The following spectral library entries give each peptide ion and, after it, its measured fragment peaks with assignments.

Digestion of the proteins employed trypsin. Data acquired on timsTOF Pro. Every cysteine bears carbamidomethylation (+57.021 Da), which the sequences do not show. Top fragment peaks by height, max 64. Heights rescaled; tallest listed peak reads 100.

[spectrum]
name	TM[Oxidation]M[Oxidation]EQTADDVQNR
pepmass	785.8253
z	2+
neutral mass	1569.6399
          mz       Height          ion
    2359.968            7
    1571.714            3
    1570.643          100         prec
    1552.625           31
    1534.611            8
    1506.644           43
    1490.625            4
    1488.629           11
    1469.598           13          y12
    1462.622            4
    1444.609            3
    1442.651            6
    1424.627            4
    1405.598            3       y12-64
    1388.581            2
    1322.560           30          y11
    1304.536           13
    1287.537            2
    1258.564            6       y11-64
    1240.539            1
    1175.524           13          y10
    1157.504            3       y10-18
    1154.427            2          b10
    1136.418            2       b10-18
    1055.355            3           b9
    1046.483           21           y9
    1028.458            6
     940.336            3           b8
     918.424           39           y8
     905.329            1
     900.401            3
     825.311            4           b7
     817.378           32           y7
     807.293            4        b7-18
     754.271            7           b6
     746.340           25           y6
     736.256            4        b6-18
     731.312            2
     728.315            2
     727.294            2
     718.247            2
     711.816            3
     708.259            2
     690.273            2        b6-64
     672.267            2
     653.225           13           b5
     635.212            4        b5-18
     631.314           13           y5
     589.228            4        b5-64
     560.224            1
     542.192            6
     525.165           11           b4
     516.288           11           y4
     507.155            2        b4-18
     488.179            1
     478.197            2
     461.166            3        b4-64
     424.119            1 int M[Oxidation]M[Oxidation]E
     417.219           12           y3
     405.141            2 int M[Oxidation]EQ
     396.123            7           b3
     332.123            2
     289.159            3           y2
     249.089            4           b2
Conf.: 99%

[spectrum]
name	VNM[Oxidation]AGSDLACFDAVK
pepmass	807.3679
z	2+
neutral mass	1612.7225
          mz       Height          ion
    1614.731           93
    1611.895           28
    1611.701           41
    1577.675           28
    1514.668           67          y14
    1400.613          100          y13
    1254.578           60
    1253.596           68          y12
    1184.552           33       y11+2i
    1183.551           28        y11+i
    1182.545           24          y11
    1138.540           17
    1117.503           33
    1038.484           47           y9
     981.419           16
     934.439           22
     923.466           37           y8
     859.390           23
     820.371           43
     810.374           69           y7
     809.303           40
     785.298           16
     777.264           20
     776.291           15
     775.363           65    prec-64^2
     771.380           20
     767.361           37
     763.795           17
     754.846           15
     751.360           37
     747.325           33
     739.385           15
     739.338           78           y6
     720.883           19
     717.318           15
     704.755           15
     703.801           15
     690.278           33
     688.260           21
     684.283           30
     668.806           18
     644.312           22
     631.294           28
     593.231           21
     579.311           60           y5
     576.241           15           b6
     565.204           19
     546.235           16
     494.166           22     int ACFD
     477.174           14
     432.188           25           b4
     426.198           24
     424.134           22
     423.134           20      int CFD
     387.166           19
     380.190           15
     376.689           17
     361.155           28           b3
     361.116           15
     333.134           17
     323.173           22
     297.152           29        b3-64
     290.078           16
     240.075           16
Conf.: 99%